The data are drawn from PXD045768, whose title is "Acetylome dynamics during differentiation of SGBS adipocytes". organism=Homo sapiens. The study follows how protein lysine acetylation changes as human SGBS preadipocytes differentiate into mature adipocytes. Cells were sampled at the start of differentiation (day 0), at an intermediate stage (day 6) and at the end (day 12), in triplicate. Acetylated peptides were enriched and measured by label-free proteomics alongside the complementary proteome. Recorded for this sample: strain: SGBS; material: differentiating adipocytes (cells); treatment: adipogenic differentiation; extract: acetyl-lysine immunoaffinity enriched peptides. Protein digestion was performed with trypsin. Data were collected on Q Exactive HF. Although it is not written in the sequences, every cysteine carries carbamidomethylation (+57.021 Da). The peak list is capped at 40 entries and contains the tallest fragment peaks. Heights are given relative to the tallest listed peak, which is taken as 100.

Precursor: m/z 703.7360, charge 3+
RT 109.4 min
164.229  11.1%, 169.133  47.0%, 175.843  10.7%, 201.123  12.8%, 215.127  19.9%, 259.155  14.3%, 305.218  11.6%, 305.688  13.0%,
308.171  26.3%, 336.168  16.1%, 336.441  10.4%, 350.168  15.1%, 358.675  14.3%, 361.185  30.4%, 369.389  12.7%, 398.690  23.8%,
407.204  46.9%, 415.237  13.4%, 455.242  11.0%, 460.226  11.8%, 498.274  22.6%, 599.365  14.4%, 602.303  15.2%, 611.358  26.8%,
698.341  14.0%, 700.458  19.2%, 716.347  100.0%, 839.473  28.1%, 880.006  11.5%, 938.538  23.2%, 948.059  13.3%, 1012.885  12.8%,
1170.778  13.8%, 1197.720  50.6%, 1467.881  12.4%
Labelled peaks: b3 = 308.17, b6-NH3^2 = 350.17, b6^2 = 358.68, b7-NH3^2 = 398.69, b7^2 = 407.20, int. MK[Acetyl]L = 415.24, b4 = 455.24, int. PVMK[Acetyl] = 498.27, y10^2 = 599.37, b5 = 602.30, int. PVMK[Acetyl]L = 611.36, b6-H2O = 698.34, y6 = 700.46, b6 = 716.35, y10 = 1197.72
Call: GLHFFNPVPVMK[Acetyl]LVEVIK, 85%; another sequence or form, 15%
Mods: acetylation on K12
Elemental formula: C102H161N23O23S
Precursor error: +0.3 ppm
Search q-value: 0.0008
Species: Homo sapiens